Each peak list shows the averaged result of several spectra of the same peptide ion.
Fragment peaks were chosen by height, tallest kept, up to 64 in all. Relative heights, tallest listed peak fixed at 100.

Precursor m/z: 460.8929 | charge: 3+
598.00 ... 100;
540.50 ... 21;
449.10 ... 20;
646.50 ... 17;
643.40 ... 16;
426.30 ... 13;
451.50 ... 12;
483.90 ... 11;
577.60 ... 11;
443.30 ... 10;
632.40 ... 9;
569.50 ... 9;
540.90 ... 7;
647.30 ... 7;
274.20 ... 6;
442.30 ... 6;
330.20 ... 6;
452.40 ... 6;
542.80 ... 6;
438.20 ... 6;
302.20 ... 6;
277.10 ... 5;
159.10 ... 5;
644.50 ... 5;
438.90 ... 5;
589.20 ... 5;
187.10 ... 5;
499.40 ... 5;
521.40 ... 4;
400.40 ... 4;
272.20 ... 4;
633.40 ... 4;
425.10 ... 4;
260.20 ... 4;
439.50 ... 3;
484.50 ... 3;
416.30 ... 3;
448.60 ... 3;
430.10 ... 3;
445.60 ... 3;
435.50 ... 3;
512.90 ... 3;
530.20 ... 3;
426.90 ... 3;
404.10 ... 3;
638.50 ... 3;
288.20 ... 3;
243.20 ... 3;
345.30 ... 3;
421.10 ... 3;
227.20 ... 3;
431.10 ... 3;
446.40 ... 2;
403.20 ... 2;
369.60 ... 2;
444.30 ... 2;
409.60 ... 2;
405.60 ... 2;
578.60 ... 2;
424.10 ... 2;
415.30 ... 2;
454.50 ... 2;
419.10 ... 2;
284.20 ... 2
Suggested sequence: DADIDIHDEPLK (high)
PTMs: none
Explained intensity: 42%
Peak assignments: 260.20 (y2), 426.30 (y7++), 483.90 (y8++), 540.50 (y9++), 598.00 (y10++), 187.10 (b2), 302.20 (b3), 415.30 (b4), 530.20 (b5), 643.40 (b6), 644.50 (b6 isotope)

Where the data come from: The origin of the sample is Schizosaccharomyces pombe. MS/MS fragmentation: CID. Fragment masses are of low resolution, good to about 0.5 m/z.